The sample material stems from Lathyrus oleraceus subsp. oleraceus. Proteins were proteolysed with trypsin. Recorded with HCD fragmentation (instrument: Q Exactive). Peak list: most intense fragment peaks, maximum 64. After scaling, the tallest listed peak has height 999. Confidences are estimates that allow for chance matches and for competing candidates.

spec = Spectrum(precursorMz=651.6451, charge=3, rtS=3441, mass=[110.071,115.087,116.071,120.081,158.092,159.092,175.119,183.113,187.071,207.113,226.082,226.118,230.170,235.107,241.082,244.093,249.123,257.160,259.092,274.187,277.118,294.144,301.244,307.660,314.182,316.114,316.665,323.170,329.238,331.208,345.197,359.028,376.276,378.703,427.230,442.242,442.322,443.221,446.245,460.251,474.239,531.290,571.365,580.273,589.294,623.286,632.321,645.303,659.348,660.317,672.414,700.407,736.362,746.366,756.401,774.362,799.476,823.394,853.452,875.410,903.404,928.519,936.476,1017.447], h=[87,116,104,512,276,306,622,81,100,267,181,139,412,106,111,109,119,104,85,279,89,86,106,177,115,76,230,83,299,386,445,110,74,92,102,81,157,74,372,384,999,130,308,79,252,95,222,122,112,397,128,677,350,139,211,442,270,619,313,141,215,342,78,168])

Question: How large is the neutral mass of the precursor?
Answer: Multiplying (m/z − 1.00728) by 3 gives a neutral mass of 1951.913 Da.

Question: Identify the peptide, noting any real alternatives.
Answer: [TMT6plex]-DEWNENLSFEEGVR - confident, 99%

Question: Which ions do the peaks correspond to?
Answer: 120.081 (Imm-F), 158.092 (y1-NH3), 159.092 (Imm-W), 175.119 (y1), 187.071 (internal-EG), 207.113 (internal-SF-CO), 226.082 (internal-NE-H2O), 230.170 (intact tag), 235.107 (internal-SF), 241.082 (internal-EE-H2O), 244.093 (internal-NE), 249.123 (internal-FE-CO), 257.160 (y2-NH3), 259.092 (internal-EE), 274.187 (y2), 277.118 (internal-FE), 314.182 (y3-NH3), 316.114 (internal-EEG), 331.208 (y3), 345.197 (b1), 442.242 (y4-H2O), 443.221 (y4-NH3), 446.245 (a2), 460.251 (y4), 474.239 (b2), 589.294 (y5), 632.321 (a3), 660.317 (b3), 736.362 (y6), 746.366 (a4), 774.362 (b4), 823.394 (y7), 875.410 (a5), 903.404 (b5), 936.476 (y8), 1017.447 (b6)

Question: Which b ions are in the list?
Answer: b1, b2, b3, b4, b5 and b6.